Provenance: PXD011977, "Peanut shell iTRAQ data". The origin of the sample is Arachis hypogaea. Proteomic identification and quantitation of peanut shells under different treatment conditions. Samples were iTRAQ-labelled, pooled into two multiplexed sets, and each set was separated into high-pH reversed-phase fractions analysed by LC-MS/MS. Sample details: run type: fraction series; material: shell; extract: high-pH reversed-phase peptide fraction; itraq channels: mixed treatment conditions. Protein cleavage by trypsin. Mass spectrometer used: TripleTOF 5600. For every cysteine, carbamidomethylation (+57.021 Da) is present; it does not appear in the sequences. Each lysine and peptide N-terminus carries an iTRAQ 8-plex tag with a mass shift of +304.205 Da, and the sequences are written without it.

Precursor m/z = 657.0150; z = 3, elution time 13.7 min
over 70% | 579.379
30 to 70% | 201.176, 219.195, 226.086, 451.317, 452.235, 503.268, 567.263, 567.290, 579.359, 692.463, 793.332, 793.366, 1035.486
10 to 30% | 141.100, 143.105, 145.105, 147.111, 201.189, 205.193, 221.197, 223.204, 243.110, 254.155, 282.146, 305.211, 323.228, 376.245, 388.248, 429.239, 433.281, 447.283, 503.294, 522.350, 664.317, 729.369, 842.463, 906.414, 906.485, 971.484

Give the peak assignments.
305.211 intact tag, 451.317 y1, 522.350 y2, 567.263 b2, 579.379 y3, 664.317 b3, 692.463 y4, 729.369 b4-CH4SO, 793.366 b4, 1035.486 b6

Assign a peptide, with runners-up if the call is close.
M(+15.99)DPELENQIGAK
How sure: 99%

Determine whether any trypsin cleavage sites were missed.
Zero.

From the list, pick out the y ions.
y1, y2, y3 and y4.

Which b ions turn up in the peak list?
b2, b3, b4 and b6.